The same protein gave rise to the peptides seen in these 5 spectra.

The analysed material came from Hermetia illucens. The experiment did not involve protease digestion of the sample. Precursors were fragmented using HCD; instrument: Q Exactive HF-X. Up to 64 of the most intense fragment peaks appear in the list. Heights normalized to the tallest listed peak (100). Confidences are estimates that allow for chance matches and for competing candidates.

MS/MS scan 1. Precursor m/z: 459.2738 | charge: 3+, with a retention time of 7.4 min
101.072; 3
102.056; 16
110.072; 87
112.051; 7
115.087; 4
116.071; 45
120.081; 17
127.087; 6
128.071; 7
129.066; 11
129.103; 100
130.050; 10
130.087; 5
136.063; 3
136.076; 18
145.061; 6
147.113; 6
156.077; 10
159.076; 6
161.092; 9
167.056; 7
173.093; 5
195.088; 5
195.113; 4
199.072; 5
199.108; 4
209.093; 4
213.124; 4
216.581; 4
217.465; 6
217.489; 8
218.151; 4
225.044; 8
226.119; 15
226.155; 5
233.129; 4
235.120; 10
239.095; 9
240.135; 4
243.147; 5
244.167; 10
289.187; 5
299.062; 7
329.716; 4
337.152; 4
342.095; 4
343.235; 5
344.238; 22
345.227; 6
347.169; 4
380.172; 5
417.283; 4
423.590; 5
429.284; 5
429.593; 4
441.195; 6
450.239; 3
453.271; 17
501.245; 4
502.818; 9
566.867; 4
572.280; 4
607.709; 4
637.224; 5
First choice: ENKFAKLQKKAA
Conf.: 99%
Assigned peaks:
120.081: imm(F)
453.271: prec-H2O+++
102.056: a1
502.818: y9++
161.092: y2
289.187: y3
429.284: y8++
501.245: b4-H2O
417.283: y4
572.280: b5-H2O
329.716: y6++
566.867: y10++
101.072: imm(Q)

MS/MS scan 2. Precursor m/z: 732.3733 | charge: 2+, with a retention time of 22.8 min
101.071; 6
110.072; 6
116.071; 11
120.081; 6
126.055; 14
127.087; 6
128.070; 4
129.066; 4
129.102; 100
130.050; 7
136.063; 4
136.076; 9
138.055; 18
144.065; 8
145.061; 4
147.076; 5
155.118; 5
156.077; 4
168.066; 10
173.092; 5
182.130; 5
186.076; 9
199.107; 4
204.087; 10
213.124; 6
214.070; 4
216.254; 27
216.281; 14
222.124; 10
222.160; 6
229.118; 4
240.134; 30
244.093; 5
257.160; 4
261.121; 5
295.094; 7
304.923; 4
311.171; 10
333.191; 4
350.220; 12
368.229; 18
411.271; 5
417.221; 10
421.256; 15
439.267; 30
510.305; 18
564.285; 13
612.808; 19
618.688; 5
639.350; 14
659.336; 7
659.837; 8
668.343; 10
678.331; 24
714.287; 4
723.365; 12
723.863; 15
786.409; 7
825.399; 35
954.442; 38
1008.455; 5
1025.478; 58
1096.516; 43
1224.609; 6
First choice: [Gln->pyro-Glu]-QKKAAEFNFRNQ
Conf.: 99%
Assigned peaks:
1025.478: y8
1096.516: y9
954.442: y7
825.399: y6
439.267: b4
240.134: b2
678.331: y5
612.808: y10++
510.305: b5
368.229: b3
723.863: prec-NH3++
421.256: b4-H2O
639.350: b6
564.285: y4
350.220: b3-H2O
723.365: prec-H2O++
668.343: y11-NH3++
222.124: b2-H2O
311.171: b6-H2O++
417.221: y3
659.837: b11++ isotope
130.050: y1-NH3
786.409: b7
659.336: b11++
101.071: imm(Q)
1224.609: y10
120.081: imm(F)
261.121: y2
411.271: a4
1008.455: y8-NH3
147.076: y1
244.093: y2-NH3
129.066: y1-H2O

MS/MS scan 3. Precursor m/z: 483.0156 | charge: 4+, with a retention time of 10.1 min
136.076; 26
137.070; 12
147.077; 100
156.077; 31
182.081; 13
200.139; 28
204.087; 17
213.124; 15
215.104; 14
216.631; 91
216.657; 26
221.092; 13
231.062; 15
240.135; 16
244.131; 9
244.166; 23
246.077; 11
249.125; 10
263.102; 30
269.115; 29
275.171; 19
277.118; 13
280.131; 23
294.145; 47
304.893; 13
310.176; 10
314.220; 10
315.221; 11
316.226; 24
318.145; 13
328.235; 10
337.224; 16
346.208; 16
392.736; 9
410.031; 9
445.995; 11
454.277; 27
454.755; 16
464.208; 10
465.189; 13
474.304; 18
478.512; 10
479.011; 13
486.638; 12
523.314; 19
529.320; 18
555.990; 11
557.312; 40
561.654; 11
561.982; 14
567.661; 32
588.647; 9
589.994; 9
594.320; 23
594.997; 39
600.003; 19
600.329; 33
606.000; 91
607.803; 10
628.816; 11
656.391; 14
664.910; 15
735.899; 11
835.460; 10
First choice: [Acetyl]-ADDEKKRLEEAKKAKQ
Conf.: 99%
Assigned peaks:
147.077: y1
606.000: y15+++
594.997: b15+++
567.661: y14+++
275.171: y2
529.320: y13+++
474.304: y4
346.208: y3
454.755: y15++++
337.224: y6++
664.910: y11++
656.391: y11-NH3++
628.816: b10++
478.512: prec-H2O++++
328.235: int AKK
392.736: y7-H2O++

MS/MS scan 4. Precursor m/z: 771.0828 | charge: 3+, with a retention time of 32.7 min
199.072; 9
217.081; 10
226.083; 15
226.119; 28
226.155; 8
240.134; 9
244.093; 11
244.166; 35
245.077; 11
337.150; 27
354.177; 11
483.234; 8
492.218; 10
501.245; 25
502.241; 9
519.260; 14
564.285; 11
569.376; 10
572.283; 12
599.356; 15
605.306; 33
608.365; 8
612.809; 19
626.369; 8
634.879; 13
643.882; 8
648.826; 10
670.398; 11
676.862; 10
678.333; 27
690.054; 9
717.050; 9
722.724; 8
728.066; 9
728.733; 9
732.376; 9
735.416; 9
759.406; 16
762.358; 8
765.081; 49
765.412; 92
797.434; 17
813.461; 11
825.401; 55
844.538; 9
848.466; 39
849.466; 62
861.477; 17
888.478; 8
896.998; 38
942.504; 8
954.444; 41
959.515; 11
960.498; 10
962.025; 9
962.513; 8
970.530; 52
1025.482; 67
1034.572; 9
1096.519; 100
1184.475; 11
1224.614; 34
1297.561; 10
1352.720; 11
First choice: ENKFAKLQKKAAEFNFRNQ
Conf.: 99%
Assigned peaks:
1096.519: y9
765.412: prec-NH3+++
1025.482: y8
825.401: y6
970.530: y16++
765.081: prec-H2O+++
954.444: y7
896.998: y15++
1224.614: y10
678.333: y5
501.245: b4-H2O
612.809: y10++
797.434: y13++
861.477: y14++
226.083: b2-H2O
599.356: b10-H2O++
519.260: b4
634.879: b11-H2O++
572.283: b5-H2O
1352.720: y11
564.285: y4
354.177: b3-H2O
244.093: b2
813.461: b7-H2O
670.398: b12-H2O++
676.862: y11++
1034.572: y17++
728.066: y18+++
690.054: y17+++
735.416: b13-NH3++
732.376: y12-NH3++
962.025: y16-NH3++
643.882: b11++
888.478: y15-NH3++
942.504: b8-NH3
608.365: b10++

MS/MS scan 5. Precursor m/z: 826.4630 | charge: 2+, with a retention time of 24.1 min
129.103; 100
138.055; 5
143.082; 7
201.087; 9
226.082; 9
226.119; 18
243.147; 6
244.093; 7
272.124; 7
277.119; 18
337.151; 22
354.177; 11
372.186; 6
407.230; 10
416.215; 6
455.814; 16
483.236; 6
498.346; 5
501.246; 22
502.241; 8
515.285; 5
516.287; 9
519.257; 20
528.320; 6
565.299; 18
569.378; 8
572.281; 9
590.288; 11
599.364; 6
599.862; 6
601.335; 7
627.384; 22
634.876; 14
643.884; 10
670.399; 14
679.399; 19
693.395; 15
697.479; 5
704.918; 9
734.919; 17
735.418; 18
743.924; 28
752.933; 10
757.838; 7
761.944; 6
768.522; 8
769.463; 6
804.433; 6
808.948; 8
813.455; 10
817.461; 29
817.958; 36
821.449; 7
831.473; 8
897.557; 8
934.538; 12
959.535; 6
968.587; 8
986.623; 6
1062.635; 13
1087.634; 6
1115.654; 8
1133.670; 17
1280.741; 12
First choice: ENKFAKLQKKAAEF
Conf.: 99%
Assigned peaks:
817.958: prec-NH3++
817.461: prec-H2O++
743.924: b13++
501.246: b4-H2O
519.257: b4
679.399: b12++
565.299: y5
735.418: b13-NH3++
277.119: y2-H2O
734.919: b13-H2O++
1133.670: y10
693.395: y6
634.876: b11-H2O++
670.399: b12-H2O++
1062.635: y9
934.538: y8
1280.741: y11
354.177: b3-H2O
590.288: b5
407.230: b7-H2O++
643.884: b11++
813.455: b7-H2O
752.933: y13-H2O++
572.281: b5-H2O
201.087: int AE
226.082: b2-H2O
704.918: y12++
831.473: b7
1115.654: y10-H2O
244.093: b2
143.082: int AA
821.449: y7
272.124: int AAE
959.535: b8
599.862: b10-H2O++ isotope
599.364: b10-H2O++
372.186: b3
761.944: y13++
243.147: int NK
1087.634: b9
804.433: y7-NH3

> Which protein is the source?
Troponin I (HERILL_LOCUS13438, A0A7R8V3H8).

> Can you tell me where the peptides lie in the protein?
ADDEKKRLEEAKKAKQ (2-17), ENKFAKLQKKAA (156-167), ENKFAKLQKKAAEF (156-169), ENKFAKLQKKAAEFNFRNQ (156-174), QKKAAEFNFRNQ (163-174).

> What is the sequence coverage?
35 of 286 residues covered (12%).